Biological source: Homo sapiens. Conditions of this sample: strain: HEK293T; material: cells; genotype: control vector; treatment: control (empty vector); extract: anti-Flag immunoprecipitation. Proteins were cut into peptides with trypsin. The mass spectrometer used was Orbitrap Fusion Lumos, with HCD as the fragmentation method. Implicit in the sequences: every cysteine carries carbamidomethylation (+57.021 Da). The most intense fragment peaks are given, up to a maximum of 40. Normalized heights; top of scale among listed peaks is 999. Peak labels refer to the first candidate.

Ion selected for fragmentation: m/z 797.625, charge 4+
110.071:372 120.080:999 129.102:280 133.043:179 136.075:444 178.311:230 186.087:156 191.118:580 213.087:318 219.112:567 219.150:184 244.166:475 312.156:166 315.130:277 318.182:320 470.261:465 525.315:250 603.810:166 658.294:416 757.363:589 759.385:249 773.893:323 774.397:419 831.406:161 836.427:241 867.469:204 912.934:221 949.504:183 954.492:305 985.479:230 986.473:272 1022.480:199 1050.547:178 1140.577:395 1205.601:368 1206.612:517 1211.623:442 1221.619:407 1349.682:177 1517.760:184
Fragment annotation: 120.080 [imm F], 757.363 [b7], 191.118 [int AF-CO], 219.112 [int AF], 136.075 [imm Y], 1211.623 [y11], 774.397 [y14++ isotope], 658.294 [b6], 1140.577 [y10], 110.071 [imm H], 773.893 [y14++], 213.087 [int DP], 954.492 [y9], 129.102 [y1-H2O], 986.473 [y17++], 525.315 [y4], 985.479 [b9], 912.934 [y16++], 867.469 [y8], 133.043 [imm C(cam)], 831.406 [y15++]
Shortlist:
1) YQHTGAVLDCAFYDPTHAWSGGLDHQLK (confidence 90%)
Modifications: only the fixed ones | Bond coverage: 12 of 27 | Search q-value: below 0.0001 | From protein: Mitotic checkpoint protein BUB3 (BUB3, O43684) | Position in protein: 53-80 | Protein's organism: Homo sapiens | Precursor neutral mass: 3186.471 Da | Stretches of unproven order: Y1-A6, L8-D9, C10-A11, P15-H17, G21-D24, H25-K28